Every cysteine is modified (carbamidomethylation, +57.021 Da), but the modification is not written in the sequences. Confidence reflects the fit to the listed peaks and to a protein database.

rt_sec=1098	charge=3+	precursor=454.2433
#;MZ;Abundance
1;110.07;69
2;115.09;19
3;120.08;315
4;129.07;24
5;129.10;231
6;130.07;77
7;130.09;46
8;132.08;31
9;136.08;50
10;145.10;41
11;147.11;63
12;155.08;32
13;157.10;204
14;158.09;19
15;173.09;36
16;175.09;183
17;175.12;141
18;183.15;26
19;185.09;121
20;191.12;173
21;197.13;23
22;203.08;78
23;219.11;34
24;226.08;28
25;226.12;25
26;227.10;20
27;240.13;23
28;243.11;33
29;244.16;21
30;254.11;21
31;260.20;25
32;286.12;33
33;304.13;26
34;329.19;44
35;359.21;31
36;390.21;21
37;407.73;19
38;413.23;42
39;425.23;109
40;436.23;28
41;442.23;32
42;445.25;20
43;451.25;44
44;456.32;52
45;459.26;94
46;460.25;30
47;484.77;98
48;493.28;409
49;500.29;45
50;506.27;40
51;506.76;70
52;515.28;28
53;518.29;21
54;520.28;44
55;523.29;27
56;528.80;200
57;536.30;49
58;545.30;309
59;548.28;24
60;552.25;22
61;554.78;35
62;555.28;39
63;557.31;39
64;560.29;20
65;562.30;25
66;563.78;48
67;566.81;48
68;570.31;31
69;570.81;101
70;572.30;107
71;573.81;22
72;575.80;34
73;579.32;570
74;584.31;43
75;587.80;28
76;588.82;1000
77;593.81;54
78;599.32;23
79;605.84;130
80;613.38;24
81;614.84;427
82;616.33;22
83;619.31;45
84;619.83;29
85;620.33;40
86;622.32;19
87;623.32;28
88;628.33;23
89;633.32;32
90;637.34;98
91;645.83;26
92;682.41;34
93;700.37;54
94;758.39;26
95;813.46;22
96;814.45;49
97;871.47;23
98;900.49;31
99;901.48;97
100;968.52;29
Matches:
1) SPSTASLTRTPSR (confidence 99%)
Modifications: none
Formula: C55H97N19O21
Theoretical neutral mass: 1359.7106 Da
Mass error: -1.9 ppm
Explained intensity: 33%
Bonds covered: 7 of 12
Precursor neutral mass: 1359.708 Da
Peak assignments:
y1	175.12
y3	359.21
y4	460.25
y8^2	459.26
y10^2	545.30
y11^2	588.82
y12^2	637.34
y12^3	425.23
b2	185.09
b9	901.48
b9^2	451.25
b12^2	593.81
y1-17	158.09
y4-18	442.23
y5-17	599.32
y6-17	700.37
y7-17	813.46
y8-17	900.49
y10-18^2	536.30
b3-18	254.11
a2	157.10

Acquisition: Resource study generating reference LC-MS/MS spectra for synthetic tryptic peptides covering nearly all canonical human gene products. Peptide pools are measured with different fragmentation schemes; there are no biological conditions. Sample details: run type: standard. Acquired with HCD fragmentation. The peptides are synthetic standards.